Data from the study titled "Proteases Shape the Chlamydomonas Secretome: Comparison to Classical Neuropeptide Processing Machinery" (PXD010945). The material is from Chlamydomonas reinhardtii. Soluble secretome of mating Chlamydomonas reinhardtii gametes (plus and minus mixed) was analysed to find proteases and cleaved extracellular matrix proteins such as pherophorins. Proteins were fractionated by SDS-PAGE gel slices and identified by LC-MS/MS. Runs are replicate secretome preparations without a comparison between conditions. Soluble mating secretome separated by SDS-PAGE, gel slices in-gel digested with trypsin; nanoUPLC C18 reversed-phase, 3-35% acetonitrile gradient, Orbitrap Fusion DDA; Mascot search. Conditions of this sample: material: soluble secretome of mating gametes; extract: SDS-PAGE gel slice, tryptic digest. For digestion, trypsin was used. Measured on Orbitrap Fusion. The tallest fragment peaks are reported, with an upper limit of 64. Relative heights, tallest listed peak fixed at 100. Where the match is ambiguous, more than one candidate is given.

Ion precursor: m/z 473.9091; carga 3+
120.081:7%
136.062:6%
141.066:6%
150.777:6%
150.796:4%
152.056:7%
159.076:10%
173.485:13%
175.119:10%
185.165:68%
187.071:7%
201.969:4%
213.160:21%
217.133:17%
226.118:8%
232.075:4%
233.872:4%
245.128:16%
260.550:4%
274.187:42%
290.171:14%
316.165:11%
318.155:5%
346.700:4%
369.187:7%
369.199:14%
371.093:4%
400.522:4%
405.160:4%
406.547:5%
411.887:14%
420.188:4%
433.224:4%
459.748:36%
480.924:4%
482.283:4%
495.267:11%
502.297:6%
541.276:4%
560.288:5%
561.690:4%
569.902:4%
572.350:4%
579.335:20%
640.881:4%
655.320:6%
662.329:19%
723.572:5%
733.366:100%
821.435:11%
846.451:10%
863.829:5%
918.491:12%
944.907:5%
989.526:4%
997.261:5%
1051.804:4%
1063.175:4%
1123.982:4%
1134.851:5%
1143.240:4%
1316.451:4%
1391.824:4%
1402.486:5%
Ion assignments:
175.119  y1
369.199  y3
482.283  y4
579.335  y5
290.171  y5^2
821.435  y8
918.491  y9
459.748  y9^2
989.526  y10
495.267  y10^2
411.887  y12^3
187.071  b2
560.288  y11-NH3^2
159.076  a2
226.118  int(APG)
316.165  int(PFA)
541.276  int(PFAPGA)
120.081  immonium F
Match: GEPFAPGANPLHGR - 0.99
Error: -0.0 ppm | Explained intensity: 30% | Bond coverage: 8 of 13 | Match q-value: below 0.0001 | Neutral mass: 1418.705 Da